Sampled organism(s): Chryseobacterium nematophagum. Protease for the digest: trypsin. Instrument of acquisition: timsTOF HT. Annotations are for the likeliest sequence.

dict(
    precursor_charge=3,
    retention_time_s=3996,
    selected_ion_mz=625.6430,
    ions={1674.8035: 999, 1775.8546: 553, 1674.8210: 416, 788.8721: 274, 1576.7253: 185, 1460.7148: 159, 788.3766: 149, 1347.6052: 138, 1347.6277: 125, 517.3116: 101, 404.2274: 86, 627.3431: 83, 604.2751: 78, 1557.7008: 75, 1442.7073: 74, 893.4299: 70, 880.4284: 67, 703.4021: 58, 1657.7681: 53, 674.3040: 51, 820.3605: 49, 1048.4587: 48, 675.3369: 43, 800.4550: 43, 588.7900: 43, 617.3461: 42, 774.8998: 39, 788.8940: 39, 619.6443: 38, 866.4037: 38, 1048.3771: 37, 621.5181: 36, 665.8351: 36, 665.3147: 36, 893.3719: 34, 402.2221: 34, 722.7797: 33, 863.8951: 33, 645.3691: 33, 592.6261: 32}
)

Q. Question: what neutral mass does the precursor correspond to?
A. 1873.907 Da, where the mass equals 3 times (m/z − 1.00728).

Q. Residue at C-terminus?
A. Lysine [K].

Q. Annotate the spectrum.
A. 588.79 = y9²⁺, 592.63 = y15³⁺, 604.28 = y4, 619.64 = precursor-H2O³⁺, 665.31 = y11-H2O²⁺, 674.30 = y11²⁺, 788.38 = y13²⁺, 788.87 = y13²⁺+i, 820.36 = y6, 1048.46 = y8, 1347.63 = y11, 1442.71 = y12-H2O, 1460.71 = y12, 1557.70 = y13-H2O, 1657.77 = y14-NH3, 1674.80 = y14, 1775.85 = y15

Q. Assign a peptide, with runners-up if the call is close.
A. VTVDINGKVETDMYYK
Certainty: high, 99%